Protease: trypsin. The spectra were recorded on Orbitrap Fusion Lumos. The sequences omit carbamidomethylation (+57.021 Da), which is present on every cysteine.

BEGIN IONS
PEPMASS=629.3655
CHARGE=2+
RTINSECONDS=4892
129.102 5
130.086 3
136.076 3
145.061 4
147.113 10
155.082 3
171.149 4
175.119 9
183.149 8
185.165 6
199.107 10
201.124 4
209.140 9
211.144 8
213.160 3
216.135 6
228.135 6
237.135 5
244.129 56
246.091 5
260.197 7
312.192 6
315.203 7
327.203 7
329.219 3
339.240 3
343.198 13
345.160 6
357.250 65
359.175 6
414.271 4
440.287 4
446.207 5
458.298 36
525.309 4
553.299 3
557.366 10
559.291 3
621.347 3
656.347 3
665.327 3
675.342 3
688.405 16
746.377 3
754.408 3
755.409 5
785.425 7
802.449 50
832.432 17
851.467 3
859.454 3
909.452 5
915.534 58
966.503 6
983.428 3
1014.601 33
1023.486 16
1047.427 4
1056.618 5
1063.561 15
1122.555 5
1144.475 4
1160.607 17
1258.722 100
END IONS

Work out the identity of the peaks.
ion	m/z
y1 +K	147.113
y2 +L	260.197
y3 +P	357.250
y4 +T	458.298
y5 +V	557.366
y6 +M	688.405
y7 +N	802.449
y8 +L	915.534
y9 +V	1014.601
b2 +SG	145.061
b3 +V	244.129
b4 +V	343.198
y1-18	129.102
y1-17	130.086
y3-18	339.240
y4-18	440.287
y7-17	785.425
b6-17	553.299
a3	216.135
a4	315.203
PL-28 internal	183.149
VL-28 internal	185.165
TP internal	199.107
VT internal	201.124
PL internal	211.144
VL internal	213.160
LN internal	228.135
NM internal	246.091
TPL internal	312.192
VLN internal	327.203
NMV internal	345.160
LNM internal	359.175
NMVT internal	446.207

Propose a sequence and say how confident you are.
SGVVLNMVTPLK
Posterior probability: 0.99

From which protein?
Uncharacterized protein (g.28463, A0A1B6EMM3, Cuerna arida), residues 79 to 90.

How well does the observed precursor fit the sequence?
We calculate m/z 629.3654, so the error is +0.2 ppm.

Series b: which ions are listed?
b2, b3 and b4.

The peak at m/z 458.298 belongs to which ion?
It is y4 at m/z 458.298: the last 4 residues (TPLK), charge 1+.